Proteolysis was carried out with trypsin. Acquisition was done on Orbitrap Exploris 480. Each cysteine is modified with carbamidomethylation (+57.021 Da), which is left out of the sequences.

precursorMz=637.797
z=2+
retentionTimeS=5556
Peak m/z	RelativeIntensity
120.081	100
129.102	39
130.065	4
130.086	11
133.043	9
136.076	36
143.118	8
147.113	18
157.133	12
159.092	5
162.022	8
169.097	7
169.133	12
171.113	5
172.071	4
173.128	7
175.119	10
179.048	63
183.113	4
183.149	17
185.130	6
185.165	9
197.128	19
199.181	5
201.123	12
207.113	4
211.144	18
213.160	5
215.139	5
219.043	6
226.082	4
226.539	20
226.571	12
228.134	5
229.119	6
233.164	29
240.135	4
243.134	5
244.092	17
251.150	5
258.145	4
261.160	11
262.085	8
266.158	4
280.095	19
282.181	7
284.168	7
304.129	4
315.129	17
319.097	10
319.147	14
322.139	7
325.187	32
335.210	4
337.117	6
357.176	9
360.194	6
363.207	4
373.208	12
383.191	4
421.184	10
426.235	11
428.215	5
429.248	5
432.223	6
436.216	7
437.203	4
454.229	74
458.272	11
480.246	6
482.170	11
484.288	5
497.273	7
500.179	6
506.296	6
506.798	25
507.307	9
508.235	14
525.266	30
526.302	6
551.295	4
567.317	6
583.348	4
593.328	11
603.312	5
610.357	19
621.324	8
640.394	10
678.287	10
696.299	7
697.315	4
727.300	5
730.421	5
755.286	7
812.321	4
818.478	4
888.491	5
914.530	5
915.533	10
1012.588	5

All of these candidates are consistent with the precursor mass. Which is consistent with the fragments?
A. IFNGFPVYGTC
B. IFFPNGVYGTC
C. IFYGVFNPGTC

A, i.e. IFNGFPVYGTC. Per candidate, the matched b and y ions number 7 for A, 5 for B and 4 for C.

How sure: 0.99
Ion assignments: 179.048 -> y1; 280.095 -> y2; 337.117 -> y3; 500.179 -> y4; 696.299 -> y6; 261.160 -> b2; 432.223 -> b4; 262.085 -> y2-H2O; 482.170 -> y4-H2O; 678.287 -> y6-H2O; 233.164 -> a2; 304.129 -> int YGT-H2O; 322.139 -> int YGT; 360.194 -> int PVY; 120.081 -> immonium F; 133.043 -> immonium C(cam); 136.076 -> immonium Y